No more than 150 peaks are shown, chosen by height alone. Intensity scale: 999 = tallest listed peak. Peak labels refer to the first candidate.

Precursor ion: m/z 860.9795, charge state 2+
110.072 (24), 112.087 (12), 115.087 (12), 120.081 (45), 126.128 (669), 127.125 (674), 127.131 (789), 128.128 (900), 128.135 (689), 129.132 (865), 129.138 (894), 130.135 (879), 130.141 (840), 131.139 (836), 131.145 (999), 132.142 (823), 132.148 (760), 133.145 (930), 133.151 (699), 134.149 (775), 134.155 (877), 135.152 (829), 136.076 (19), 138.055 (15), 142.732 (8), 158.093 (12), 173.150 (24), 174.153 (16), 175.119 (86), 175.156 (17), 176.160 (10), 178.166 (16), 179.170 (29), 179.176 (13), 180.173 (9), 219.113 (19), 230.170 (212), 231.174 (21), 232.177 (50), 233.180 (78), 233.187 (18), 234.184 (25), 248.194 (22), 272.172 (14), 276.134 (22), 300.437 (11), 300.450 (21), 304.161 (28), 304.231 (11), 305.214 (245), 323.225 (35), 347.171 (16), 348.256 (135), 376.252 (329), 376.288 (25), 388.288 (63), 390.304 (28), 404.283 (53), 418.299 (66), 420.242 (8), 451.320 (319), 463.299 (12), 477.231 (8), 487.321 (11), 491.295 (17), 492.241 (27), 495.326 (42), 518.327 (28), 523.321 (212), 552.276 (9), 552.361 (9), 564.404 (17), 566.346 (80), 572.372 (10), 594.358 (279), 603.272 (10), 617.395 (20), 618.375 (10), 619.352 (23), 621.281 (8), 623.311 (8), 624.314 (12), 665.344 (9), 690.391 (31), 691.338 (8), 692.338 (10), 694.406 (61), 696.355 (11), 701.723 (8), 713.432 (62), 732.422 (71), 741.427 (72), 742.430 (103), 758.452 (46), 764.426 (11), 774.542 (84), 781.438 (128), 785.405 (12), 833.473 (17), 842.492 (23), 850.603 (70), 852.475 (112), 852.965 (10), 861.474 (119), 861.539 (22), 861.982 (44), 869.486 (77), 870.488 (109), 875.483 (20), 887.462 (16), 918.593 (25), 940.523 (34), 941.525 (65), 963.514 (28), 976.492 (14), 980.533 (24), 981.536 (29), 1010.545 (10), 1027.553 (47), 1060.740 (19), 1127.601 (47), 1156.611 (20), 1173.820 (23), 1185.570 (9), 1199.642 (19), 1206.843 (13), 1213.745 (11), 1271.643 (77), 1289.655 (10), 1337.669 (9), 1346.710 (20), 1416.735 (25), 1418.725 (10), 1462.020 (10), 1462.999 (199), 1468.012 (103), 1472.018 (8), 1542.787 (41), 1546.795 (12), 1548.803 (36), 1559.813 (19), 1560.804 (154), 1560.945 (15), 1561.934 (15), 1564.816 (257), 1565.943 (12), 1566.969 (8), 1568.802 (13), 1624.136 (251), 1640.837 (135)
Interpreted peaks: 451.320 y1, 566.346 y2, 694.406 y3, 781.438 y4, 852.475 y5, 980.533 y6, 1127.601 y7, 376.252 b1, 523.321 b2, 594.358 b3, 741.427 b4, 869.486 b5, 940.523 b6, 1027.553 b7, 963.514 y6-NH3, 348.256 a1, 495.326 a2, 713.432 a4, 347.171 AFQ internal, 120.081 immonium F, 305.214 whole tag, 126.128 reporter, 127.125 reporter, 127.131 reporter, 128.128 reporter, 128.135 reporter, 129.132 reporter, 129.138 reporter, 130.135 reporter, 130.141 reporter, 131.139 reporter, 131.145 reporter, 132.142 reporter, 132.148 reporter, 133.145 reporter, 133.151 reporter, 134.149 reporter, 134.155 reporter, 135.152 reporter, 981.536 y6 iso1
Match: (+304.21)-AFAFQASQDK(+304.21)
Certainty: confident
Chemical formula: C66[13C]14H123N15[15N]4O22
Precursor error: +0.2 ppm
Share of listed intensity explained: 81%
Bonds covered: 9 of 9
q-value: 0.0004
Protein match: E3 ubiquitin-protein ligase makorin-2 (MKRN2, Q9H000)
Protein's organism: Homo sapiens

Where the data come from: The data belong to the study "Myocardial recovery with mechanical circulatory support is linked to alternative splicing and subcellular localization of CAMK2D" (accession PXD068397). In terms of species, the sample is from Homo sapiens. Peptides were produced with trypsin as the protease. Data acquired on Q Exactive HF-X. Charge deconvolution was applied to those fragments whose charge was readable.